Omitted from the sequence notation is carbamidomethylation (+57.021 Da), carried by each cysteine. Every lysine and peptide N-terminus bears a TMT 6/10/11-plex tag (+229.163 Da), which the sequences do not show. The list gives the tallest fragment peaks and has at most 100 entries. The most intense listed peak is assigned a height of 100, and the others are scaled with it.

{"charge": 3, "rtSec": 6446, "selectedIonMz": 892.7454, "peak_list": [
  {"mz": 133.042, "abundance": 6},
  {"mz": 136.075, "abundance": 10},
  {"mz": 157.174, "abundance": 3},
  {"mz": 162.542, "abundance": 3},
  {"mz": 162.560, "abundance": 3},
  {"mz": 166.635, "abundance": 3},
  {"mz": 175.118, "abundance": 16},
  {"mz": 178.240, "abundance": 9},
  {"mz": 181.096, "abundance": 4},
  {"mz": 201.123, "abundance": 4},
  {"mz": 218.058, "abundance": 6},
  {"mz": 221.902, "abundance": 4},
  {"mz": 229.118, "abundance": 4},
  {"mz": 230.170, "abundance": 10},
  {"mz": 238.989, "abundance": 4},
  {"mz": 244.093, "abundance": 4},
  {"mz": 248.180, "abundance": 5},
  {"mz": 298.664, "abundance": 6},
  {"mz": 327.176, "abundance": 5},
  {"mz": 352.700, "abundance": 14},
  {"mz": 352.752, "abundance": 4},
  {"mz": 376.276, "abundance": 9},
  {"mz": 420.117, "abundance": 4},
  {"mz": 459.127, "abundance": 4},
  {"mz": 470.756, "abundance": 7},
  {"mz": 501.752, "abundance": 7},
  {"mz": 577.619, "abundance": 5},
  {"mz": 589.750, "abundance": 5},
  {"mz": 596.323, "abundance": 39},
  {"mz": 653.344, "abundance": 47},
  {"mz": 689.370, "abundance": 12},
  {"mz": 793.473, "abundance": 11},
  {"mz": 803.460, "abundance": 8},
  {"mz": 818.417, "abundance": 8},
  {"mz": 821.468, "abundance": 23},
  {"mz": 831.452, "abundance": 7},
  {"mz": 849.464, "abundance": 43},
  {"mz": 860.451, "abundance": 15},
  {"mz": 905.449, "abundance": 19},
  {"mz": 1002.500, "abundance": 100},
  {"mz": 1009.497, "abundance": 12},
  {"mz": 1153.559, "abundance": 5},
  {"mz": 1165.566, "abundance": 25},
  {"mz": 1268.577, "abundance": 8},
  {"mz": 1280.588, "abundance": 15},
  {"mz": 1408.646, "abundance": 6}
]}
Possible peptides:
* GPPDGPVCGSDGADYPSECQLLR | 0.99
Mods: only the fixed ones
Chemical formula: C109[13C]4H175N30[15N]O40S2
Theoretical neutral mass: 2675.2159 Da
Intensity explained: 75%
Bonds covered: 12 of 22
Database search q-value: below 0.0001
Protein: Agrin (AGRN, A0ABI7YBZ4)
Protein positions: 173-195
Annotation: y1 at 175.118; y5 at 689.370; y6 at 818.417; y7 at 905.449; y8 at 1002.500; y8++ at 501.752; y9 at 1165.566; y10 at 1280.588; y12 at 1408.646; b4 at 596.323; b5 at 653.344; b7 at 849.464; b8 at 1009.497; b11 at 1268.577; b7-H2O at 831.452; a7 at 821.468; int CG at 218.058; int DGA at 244.093; int CGSD at 420.117; imm. C(cam) at 133.042; imm. Y at 136.075; tag ion at 230.170

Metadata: In terms of species, the sample is from Felis catus. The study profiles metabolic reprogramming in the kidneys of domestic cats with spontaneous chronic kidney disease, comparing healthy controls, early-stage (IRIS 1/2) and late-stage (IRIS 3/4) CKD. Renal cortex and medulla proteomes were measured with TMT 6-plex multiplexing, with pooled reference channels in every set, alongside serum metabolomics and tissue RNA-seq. Sample details: material: kidney cortex. Proteolytic enzyme: trypsin. The mass spectrometer used for acquisition was Orbitrap Fusion Lumos.